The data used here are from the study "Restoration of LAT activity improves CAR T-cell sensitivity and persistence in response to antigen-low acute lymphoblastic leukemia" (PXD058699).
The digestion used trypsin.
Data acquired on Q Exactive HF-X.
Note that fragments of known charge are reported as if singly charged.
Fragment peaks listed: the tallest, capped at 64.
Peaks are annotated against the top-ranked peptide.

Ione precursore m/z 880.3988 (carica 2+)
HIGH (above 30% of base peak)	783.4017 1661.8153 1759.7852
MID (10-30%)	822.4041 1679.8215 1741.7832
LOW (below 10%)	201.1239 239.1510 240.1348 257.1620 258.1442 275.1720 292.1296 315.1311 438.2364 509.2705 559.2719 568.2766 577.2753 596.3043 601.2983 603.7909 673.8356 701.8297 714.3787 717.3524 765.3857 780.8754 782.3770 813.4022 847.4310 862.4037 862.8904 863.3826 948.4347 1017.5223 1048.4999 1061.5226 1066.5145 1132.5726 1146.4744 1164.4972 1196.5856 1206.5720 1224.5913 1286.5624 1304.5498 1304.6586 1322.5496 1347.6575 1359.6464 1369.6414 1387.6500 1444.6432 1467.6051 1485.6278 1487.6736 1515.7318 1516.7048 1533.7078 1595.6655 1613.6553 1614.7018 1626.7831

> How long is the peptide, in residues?
It has 15 residues.

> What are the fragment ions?
201.12 -> a2; 257.16 -> y2-H2O; 258.14 -> y2-NH3; 275.17 -> y2; 438.24 -> y3; 509.27 -> y4; 577.28 -> b11-H3PO4²⁺; 596.30 -> y5; 601.30 -> b5; 701.83 -> y12²⁺; 714.38 -> b6; 717.35 -> y13-H3PO4²⁺; 782.38 -> y7; 783.40 -> b7-H3PO4; 862.40 -> y8-NH3; 863.38 -> b7-H2O; 948.43 -> y9-H3PO4; 1061.52 -> y10-H3PO4; 1066.51 -> b10-H3PO4; 1146.47 -> b10-H2O; 1164.50 -> b10; 1224.59 -> b12-H3PO4; 1304.55 -> b12-H2O; 1304.66 -> y12-H3PO4; 1322.55 -> b12; 1387.65 -> b13-H3PO4; 1467.61 -> b13-H2O; 1485.63 -> b13; 1515.73 -> b14-H3PO4; 1595.67 -> b14-H2O; 1613.66 -> b14; 1759.79 -> p

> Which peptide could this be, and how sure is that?
EVESRLS[Phospho]PGESAYQK, 99%

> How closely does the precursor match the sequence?
We calculate m/z 880.3986, so the error is +0.3 ppm.